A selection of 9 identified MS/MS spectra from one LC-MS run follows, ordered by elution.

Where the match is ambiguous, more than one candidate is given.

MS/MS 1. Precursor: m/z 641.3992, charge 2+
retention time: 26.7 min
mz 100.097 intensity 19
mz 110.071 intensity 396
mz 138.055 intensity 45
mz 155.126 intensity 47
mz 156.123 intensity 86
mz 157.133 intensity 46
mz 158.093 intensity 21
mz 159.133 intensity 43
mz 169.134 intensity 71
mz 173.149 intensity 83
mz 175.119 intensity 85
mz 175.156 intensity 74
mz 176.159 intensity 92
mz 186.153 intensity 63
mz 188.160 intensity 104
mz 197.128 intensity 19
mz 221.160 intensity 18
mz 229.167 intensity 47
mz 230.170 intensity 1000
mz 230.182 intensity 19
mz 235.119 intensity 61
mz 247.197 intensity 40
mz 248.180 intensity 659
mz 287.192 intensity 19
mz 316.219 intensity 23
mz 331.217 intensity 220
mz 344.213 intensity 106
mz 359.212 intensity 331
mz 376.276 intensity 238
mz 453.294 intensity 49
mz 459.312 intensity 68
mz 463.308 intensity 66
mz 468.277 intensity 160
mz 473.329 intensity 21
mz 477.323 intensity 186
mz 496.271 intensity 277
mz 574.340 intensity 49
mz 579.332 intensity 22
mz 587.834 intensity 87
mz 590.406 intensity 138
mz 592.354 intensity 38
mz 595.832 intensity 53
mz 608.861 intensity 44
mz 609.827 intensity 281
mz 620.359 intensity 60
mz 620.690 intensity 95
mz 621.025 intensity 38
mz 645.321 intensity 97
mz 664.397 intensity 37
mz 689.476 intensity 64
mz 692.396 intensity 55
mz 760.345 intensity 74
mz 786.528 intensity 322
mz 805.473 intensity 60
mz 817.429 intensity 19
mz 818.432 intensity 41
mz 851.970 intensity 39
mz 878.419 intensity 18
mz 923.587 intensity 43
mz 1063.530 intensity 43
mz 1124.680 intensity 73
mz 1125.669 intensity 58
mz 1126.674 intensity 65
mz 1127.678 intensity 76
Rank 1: [TMT6plex]-EHPVLTK[TMT6plex]
Certainty: 99%
Not ruled out: none close
Peak identities:
m/z 376.276: y1
m/z 477.323: y2
m/z 590.406: y3
m/z 689.476: y4
m/z 786.528: y5
m/z 923.587: y6
m/z 359.212: b1
m/z 496.271: b2
m/z 692.396: b4
m/z 805.473: b5
m/z 459.312: y2-H2O
m/z 453.294: y6-H2O(2+)
m/z 331.217: a1
m/z 468.277: a2
m/z 664.397: a4
m/z 110.071: H immonium
m/z 230.170: cleaved tag

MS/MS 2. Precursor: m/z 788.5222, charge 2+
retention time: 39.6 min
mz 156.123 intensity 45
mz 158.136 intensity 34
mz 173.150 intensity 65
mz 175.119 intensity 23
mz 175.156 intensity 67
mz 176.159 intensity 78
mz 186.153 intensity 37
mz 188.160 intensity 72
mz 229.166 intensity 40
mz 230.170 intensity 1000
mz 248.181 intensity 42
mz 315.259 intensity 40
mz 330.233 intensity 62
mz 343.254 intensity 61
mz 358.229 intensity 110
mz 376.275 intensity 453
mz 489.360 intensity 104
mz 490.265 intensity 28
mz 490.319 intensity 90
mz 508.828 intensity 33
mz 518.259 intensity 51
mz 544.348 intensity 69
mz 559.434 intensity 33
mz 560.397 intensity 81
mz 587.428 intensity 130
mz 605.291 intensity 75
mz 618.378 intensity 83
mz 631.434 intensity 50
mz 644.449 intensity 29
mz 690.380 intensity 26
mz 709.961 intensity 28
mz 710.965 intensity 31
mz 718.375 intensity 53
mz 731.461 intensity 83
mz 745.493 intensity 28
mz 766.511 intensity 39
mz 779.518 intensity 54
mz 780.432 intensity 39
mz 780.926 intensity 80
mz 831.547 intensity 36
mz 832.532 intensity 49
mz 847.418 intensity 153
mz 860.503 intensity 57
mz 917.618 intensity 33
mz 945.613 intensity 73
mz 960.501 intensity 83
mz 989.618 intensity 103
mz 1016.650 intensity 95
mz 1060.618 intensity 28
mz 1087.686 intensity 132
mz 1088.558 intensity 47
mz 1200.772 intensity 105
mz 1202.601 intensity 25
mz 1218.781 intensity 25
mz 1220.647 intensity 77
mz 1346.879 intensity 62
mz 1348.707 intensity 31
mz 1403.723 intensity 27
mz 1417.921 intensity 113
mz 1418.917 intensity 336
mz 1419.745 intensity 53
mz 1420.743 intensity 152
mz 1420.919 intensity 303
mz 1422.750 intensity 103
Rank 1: [TMT6plex]-K[TMT6plex]SVATAAIK[TMT6plex]
Certainty: 90%
Not ruled out: none close
Peak identities:
m/z 376.275: y1
m/z 489.360: y2
m/z 560.397: y3
m/z 631.434: y4
m/z 989.618: y8
m/z 587.428: b1
m/z 945.613: b5
m/z 1016.650: b6
m/z 508.828: b6(2+)
m/z 1087.686: b7
m/z 544.348: b7(2+)
m/z 1200.772: b8
m/z 358.229: y5-NH3(2+)
m/z 559.434: a1
m/z 917.618: a5
m/z 779.518: prec-H2O(2+)
m/z 230.170: cleaved tag
Probably mixed in: [TMT6plex]-QC[Carbamidomethyl]SIEIQNK[TMT6plex] (2+, m/z 789.44): y2 490.319, b2 518.259, b3 605.291, y3 618.378, b4 718.375, y4 731.461, b5 847.418, y5 860.503, b6 960.501, y7 1060.618, b7 1088.558, b8 1202.601, y8 1220.647

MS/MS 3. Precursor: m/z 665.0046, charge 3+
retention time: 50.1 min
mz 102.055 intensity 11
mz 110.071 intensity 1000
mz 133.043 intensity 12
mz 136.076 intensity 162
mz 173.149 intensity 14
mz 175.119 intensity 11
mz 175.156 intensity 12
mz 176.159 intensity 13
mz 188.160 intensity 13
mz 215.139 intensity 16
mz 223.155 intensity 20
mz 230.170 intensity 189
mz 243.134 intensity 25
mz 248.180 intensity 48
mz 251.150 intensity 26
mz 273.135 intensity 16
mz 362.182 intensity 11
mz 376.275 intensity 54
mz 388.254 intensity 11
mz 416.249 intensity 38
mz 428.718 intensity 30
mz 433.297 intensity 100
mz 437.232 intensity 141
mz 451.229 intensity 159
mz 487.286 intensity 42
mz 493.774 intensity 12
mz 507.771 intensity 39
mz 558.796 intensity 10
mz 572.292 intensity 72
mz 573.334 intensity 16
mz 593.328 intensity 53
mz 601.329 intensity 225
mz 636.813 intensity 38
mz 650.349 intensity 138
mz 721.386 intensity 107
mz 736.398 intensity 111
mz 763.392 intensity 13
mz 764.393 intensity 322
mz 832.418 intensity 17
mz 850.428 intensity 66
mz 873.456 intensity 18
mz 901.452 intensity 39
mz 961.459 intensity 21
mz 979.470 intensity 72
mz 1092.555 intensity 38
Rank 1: [TMT6plex]-WANYHLEEAGC[Carbamidomethyl]GK[TMT6plex]
Certainty: 99%
Not ruled out: none close
Peak identities:
m/z 376.275: y1
m/z 433.297: y2
m/z 593.328: y3
m/z 650.349: y4
m/z 721.386: y5
m/z 850.428: y6
m/z 979.470: y7
m/z 1092.555: y8
m/z 416.249: b1
m/z 487.286: b2
m/z 601.329: b3
m/z 764.393: b4
m/z 901.452: b5
m/z 451.229: b5(2+)
m/z 507.771: b6(2+)
m/z 572.292: b7(2+)
m/z 636.813: b8(2+)
m/z 832.418: y6-H2O
m/z 961.459: y7-H2O
m/z 388.254: a1
m/z 573.334: a3
m/z 736.398: a4
m/z 873.456: a5
m/z 215.139: int. LE-CO
m/z 223.155: int. HL-CO
m/z 243.134: int. LE
m/z 251.150: int. HL
m/z 102.055: E immonium
m/z 110.071: H immonium
m/z 133.043: C(cam) immonium
m/z 136.076: Y immonium
m/z 230.170: cleaved tag

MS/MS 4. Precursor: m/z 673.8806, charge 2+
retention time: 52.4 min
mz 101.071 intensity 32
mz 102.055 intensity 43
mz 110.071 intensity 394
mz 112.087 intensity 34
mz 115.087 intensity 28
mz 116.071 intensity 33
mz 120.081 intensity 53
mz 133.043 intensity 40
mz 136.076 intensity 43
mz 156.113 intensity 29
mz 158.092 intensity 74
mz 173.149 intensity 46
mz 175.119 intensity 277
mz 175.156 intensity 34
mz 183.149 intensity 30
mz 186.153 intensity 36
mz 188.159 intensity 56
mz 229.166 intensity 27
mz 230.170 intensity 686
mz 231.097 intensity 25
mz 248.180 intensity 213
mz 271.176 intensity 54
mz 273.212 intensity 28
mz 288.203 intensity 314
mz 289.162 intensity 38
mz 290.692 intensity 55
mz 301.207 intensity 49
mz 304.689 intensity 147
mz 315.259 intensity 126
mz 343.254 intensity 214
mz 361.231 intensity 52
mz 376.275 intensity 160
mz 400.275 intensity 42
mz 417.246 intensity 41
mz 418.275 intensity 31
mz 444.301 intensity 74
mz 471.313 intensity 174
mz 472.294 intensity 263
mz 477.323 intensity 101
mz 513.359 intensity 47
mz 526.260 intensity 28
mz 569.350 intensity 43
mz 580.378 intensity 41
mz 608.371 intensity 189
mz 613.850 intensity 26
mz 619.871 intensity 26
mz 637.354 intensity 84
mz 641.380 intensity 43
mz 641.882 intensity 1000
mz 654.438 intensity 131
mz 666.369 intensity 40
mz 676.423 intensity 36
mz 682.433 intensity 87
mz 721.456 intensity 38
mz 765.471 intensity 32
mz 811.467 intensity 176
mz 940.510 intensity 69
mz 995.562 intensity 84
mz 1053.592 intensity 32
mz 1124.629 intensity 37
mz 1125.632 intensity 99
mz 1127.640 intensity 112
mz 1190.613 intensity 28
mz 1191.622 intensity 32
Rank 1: [TMT6plex]-LEPIM[Oxidation]TELR
Certainty: 99%
Not ruled out: none close
Peak identities:
m/z 175.119: y1
m/z 288.203: y2
m/z 417.246: y3
m/z 343.254: b1
m/z 472.294: b2
m/z 569.350: b3
m/z 682.433: b4
m/z 158.092: y1-NH3
m/z 271.176: y2-NH3
m/z 811.467: y7-CH4SO
m/z 940.510: y8-CH4SO
m/z 765.471: b5-CH4SO
m/z 995.562: b7-CH4SO
m/z 315.259: a1
m/z 444.301: a2
m/z 654.438: a4
m/z 641.882: prec-CH4SO(2+)
m/z 102.055: E immonium
m/z 112.087: R-NH3 immonium
m/z 230.170: cleaved tag

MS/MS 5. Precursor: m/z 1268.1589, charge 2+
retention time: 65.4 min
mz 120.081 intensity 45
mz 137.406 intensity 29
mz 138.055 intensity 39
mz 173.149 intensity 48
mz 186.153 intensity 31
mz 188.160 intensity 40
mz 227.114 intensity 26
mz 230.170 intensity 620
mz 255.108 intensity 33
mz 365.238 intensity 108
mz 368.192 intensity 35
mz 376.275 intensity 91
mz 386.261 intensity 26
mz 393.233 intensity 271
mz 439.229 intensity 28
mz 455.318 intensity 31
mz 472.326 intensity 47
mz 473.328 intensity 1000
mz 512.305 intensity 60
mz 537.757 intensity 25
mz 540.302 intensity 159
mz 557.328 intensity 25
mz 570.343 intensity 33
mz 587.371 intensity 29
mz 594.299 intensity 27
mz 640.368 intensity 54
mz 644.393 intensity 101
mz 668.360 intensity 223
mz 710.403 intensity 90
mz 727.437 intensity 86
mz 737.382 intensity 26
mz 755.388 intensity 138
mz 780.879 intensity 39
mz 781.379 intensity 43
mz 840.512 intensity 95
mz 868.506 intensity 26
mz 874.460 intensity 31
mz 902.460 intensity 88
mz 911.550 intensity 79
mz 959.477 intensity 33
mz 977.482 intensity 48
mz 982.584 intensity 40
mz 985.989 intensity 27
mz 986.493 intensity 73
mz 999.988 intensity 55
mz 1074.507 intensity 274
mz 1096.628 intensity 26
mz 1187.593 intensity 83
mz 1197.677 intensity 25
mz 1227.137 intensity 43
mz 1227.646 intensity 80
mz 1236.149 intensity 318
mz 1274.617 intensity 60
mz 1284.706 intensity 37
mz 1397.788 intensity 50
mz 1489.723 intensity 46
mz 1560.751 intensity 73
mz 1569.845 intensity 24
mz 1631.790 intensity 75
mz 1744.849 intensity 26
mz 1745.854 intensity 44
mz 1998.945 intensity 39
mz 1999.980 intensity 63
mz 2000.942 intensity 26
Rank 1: [TMT6plex]-YFQSFGDLSTNAAIM[Oxidation]GNPK[TMT6plex]
Certainty: 90%
Not ruled out: none close
Peak identities:
m/z 376.275: y1
m/z 473.328: y2
m/z 587.371: y3
m/z 644.393: y4
m/z 393.233: b1
m/z 540.302: b2
m/z 668.360: b3
m/z 755.388: b4
m/z 902.460: b5
m/z 959.477: b6
m/z 1074.507: b7
m/z 1187.593: b8
m/z 1274.617: b9
m/z 1489.723: b11
m/z 1560.751: b12
m/z 1631.790: b13
m/z 455.318: y2-H2O
m/z 570.343: y3-NH3
m/z 840.512: y6-CH4SO
m/z 911.550: y7-CH4SO
m/z 982.584: y8-CH4SO
m/z 1096.628: y9-CH4SO
m/z 1197.677: y10-CH4SO
m/z 1284.706: y11-CH4SO
m/z 1397.788: y12-CH4SO
m/z 1569.845: y14-CH4SO
m/z 737.382: b4-H2O
m/z 365.238: a1
m/z 512.305: a2
m/z 640.368: a3
m/z 874.460: a5
m/z 1236.149: prec-CH4SO(2+)
m/z 120.081: F immonium
m/z 230.170: cleaved tag

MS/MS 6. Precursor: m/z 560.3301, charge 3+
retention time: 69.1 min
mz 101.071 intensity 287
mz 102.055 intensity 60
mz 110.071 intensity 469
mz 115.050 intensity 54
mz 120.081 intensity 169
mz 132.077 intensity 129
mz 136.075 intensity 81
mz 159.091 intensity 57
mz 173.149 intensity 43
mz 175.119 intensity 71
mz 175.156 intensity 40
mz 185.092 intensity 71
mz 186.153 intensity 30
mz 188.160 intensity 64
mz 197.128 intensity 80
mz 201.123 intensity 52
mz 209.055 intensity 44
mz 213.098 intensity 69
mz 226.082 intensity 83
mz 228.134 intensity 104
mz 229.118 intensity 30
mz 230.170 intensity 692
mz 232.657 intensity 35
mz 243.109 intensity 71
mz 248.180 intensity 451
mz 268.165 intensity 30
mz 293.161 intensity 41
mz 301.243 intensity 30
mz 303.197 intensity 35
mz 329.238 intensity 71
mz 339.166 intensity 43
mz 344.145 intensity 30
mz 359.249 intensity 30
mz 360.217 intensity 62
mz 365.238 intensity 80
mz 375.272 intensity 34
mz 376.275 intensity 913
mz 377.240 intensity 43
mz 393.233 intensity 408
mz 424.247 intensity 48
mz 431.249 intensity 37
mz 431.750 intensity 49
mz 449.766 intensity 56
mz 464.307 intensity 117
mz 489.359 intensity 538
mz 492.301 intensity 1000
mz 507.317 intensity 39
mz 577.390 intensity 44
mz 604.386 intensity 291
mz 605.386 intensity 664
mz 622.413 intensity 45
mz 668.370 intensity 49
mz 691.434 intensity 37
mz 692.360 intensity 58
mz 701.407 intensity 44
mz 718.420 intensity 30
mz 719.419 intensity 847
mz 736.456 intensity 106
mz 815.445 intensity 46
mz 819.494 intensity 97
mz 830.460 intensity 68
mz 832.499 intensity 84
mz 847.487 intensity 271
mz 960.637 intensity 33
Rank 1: [TMT6plex]-YVLNQIDDIK[TMT6plex]
Certainty: 99%
Not ruled out: none close
Peak identities:
m/z 376.275: y1
m/z 489.359: y2
m/z 604.386: y3
m/z 832.499: y5
m/z 393.233: b1
m/z 492.301: b2
m/z 605.386: b3
m/z 847.487: b5
m/z 359.249: y1-NH3
m/z 701.407: y4-H2O
m/z 830.460: b5-NH3
m/z 365.238: a1
m/z 464.307: a2
m/z 577.390: a3
m/z 819.494: a5
m/z 201.123: int. ID-CO
m/z 228.134: int. LN
m/z 229.118: int. ID
m/z 243.109: int. NQ
m/z 344.145: int. IDD
m/z 101.071: Q immonium
m/z 136.075: Y immonium
m/z 230.170: cleaved tag

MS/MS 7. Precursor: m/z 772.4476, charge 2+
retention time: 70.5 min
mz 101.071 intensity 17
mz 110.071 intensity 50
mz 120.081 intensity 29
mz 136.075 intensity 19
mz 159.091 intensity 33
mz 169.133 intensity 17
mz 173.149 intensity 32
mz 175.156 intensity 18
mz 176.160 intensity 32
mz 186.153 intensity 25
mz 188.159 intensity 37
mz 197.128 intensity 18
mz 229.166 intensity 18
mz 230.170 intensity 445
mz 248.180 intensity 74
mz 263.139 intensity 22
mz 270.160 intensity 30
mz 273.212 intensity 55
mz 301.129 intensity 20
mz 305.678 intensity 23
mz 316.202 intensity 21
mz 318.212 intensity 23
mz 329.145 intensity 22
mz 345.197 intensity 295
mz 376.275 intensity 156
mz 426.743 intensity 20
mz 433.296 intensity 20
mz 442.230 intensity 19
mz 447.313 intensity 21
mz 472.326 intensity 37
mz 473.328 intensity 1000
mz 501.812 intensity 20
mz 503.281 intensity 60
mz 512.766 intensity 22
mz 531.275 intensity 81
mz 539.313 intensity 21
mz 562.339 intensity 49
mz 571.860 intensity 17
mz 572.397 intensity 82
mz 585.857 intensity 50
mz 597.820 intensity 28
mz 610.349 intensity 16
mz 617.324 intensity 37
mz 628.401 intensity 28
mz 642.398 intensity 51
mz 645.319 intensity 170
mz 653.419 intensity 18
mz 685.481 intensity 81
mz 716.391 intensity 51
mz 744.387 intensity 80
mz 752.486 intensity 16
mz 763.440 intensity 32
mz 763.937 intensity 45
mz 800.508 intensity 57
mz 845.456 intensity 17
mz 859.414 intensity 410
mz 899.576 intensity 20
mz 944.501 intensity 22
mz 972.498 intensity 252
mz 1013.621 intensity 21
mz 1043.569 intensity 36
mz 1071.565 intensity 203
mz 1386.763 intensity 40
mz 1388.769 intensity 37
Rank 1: [TMT6plex]-DWNVDLVPK[TMT6plex]
Certainty: 99%
Not ruled out: none close
Peak identities:
m/z 376.275: y1
m/z 473.328: y2
m/z 572.397: y3
m/z 685.481: y4
m/z 800.508: y5
m/z 899.576: y6
m/z 1013.621: y7
m/z 345.197: b1
m/z 531.275: b2
m/z 645.319: b3
m/z 744.387: b4
m/z 859.414: b5
m/z 972.498: b6
m/z 1071.565: b7
m/z 503.281: a2
m/z 617.324: a3
m/z 716.391: a4
m/z 944.501: a6
m/z 1043.569: a7
m/z 763.440: prec-H2O(2+)
m/z 763.937: prec-NH3(2+)
m/z 169.133: int. VP-CO
m/z 197.128: int. VP
m/z 301.129: int. WN
m/z 329.145: int. NVD
m/z 442.230: int. NVDL
m/z 159.091: W immonium
m/z 230.170: cleaved tag

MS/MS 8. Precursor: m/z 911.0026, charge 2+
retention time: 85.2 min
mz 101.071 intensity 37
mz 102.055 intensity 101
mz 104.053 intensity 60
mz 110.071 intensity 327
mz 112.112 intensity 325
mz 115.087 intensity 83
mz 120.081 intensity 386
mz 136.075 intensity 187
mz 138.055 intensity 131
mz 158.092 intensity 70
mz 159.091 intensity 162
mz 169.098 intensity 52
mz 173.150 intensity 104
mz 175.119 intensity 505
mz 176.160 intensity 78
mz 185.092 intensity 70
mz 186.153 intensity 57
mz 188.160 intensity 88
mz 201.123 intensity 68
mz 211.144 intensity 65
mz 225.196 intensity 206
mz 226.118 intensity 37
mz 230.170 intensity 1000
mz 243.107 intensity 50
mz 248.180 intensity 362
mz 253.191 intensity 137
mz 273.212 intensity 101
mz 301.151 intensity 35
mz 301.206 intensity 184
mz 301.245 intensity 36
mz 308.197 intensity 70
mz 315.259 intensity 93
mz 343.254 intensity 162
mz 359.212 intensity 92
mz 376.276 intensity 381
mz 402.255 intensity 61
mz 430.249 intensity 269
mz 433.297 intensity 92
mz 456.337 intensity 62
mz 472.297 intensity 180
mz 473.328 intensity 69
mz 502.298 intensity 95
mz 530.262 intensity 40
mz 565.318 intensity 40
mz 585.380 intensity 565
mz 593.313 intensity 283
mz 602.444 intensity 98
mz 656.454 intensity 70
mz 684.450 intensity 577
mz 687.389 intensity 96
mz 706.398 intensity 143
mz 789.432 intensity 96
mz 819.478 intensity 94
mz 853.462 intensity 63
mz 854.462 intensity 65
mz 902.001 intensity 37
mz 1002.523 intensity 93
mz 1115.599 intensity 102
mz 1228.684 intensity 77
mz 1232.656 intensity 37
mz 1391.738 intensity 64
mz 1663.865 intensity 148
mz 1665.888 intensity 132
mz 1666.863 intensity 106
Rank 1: [TMT6plex]-AEYILSNVAEVVER
Certainty: 99%
Not ruled out: none close
Peak identities:
m/z 175.119: y1
m/z 502.298: y4
m/z 1002.523: y9
m/z 1115.599: y10
m/z 1228.684: y11
m/z 1391.738: y12
m/z 301.206: b1
m/z 430.249: b2
m/z 593.313: b3
m/z 706.398: b4
m/z 819.478: b5
m/z 158.092: y1-NH3
m/z 273.212: a1
m/z 402.255: a2
m/z 565.318: a3
m/z 902.001: prec-H2O(2+)
m/z 301.151: int. SNV
m/z 102.055: E immonium
m/z 136.075: Y immonium
m/z 230.170: cleaved tag

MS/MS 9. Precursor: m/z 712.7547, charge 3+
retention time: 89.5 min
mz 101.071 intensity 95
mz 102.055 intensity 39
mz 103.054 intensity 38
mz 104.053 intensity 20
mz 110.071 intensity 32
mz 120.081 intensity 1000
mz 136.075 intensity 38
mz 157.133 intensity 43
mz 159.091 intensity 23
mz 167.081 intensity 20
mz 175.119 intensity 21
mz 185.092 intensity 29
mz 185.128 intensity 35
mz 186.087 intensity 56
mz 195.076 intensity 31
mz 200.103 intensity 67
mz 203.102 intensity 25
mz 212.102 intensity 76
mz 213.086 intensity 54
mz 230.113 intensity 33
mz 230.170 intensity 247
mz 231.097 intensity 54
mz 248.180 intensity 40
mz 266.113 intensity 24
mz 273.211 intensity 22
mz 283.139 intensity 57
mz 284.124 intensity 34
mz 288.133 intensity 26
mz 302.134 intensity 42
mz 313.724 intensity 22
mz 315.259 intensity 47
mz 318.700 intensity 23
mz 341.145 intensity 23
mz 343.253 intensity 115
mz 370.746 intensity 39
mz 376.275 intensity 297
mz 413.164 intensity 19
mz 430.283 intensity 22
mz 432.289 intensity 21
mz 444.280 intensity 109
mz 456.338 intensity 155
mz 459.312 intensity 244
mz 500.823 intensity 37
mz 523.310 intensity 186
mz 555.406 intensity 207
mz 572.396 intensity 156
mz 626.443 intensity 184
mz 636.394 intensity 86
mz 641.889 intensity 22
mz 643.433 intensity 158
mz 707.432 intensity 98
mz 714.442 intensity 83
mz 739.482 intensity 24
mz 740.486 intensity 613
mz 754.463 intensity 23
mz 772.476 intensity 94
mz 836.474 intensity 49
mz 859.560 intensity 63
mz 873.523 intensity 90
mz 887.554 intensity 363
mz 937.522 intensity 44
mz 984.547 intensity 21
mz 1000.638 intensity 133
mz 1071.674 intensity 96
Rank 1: [TMT6plex]-ILVANFLAQTEALM[Oxidation]K[TMT6plex]
Certainty: 99%
Not ruled out: none close
Peak identities:
m/z 376.275: y1
m/z 523.310: y2
m/z 636.394: y3
m/z 318.700: y3(2+)
m/z 707.432: y4
m/z 836.474: y5
m/z 937.522: y6
m/z 343.253: b1
m/z 456.338: b2
m/z 555.406: b3
m/z 626.443: b4
m/z 740.486: b5
m/z 887.554: b6
m/z 1000.638: b7
m/z 1071.674: b8
m/z 459.312: y2-CH4SO
m/z 572.396: y3-CH4SO
m/z 643.433: y4-CH4SO
m/z 772.476: y5-CH4SO
m/z 873.523: y6-CH4SO
m/z 315.259: a1
m/z 859.560: a6
m/z 157.133: int. LA-CO
m/z 185.128: int. LA
m/z 186.087: int. AN
m/z 200.103: int. AQ
m/z 203.102: int. TE-CO
m/z 212.102: int. QT-H2O
m/z 213.086: int. TE-H2O
m/z 230.113: int. QT
m/z 231.097: int. TE
m/z 284.124: int. TEA-H2O
m/z 302.134: int. TEA
m/z 101.071: Q immonium
m/z 102.055: E immonium
m/z 104.053: M immonium
m/z 120.081: F immonium
m/z 230.170: cleaved tag

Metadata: The sample was prepared from Oreochromis niloticus niloticus. The sample: fraction: 10. Protease used: trypsin. Spectra from Q Exactive, fragmentation method HCD.